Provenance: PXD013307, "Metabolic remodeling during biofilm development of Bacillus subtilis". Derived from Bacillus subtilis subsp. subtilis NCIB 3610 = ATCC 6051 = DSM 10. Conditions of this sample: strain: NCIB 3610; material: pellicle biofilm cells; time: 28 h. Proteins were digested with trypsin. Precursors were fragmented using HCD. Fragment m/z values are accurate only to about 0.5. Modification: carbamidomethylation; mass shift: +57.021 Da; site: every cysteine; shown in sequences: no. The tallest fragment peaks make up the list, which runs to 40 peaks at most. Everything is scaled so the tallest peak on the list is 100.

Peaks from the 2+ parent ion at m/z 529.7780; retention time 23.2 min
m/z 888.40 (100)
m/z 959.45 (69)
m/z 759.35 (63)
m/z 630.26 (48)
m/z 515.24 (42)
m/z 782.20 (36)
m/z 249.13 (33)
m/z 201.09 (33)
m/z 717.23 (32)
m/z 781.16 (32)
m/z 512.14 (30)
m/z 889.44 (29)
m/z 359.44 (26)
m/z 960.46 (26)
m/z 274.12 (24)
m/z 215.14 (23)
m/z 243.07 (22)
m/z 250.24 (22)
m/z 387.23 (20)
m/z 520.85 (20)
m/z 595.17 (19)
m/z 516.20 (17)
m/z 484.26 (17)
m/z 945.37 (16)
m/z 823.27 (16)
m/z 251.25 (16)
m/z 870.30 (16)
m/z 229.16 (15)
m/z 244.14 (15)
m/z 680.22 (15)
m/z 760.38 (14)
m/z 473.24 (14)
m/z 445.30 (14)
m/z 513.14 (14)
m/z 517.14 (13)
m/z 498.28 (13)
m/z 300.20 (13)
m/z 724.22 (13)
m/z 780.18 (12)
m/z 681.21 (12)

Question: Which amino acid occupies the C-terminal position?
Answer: Arginine (R).

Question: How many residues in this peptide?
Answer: Length: 9 residues.

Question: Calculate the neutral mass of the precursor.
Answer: Multiplying (m/z − 1.00728) by 2 gives a neutral mass of 1057.541 Da.

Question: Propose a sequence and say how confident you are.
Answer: VAEEDQIVR
Certainty: firm, 99%

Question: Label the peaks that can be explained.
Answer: y2 274.12 | b3 300.20 | y3 387.23 | y4-NH3 498.28 | y4 515.24 | y4 M+1 516.20 | p-H2O^2 520.85 | y5 630.26 | y6 759.35 | y6 M+1 760.38 | y7 888.40 | y7 M+1 889.44 | y8 959.45 | y8 M+1 960.46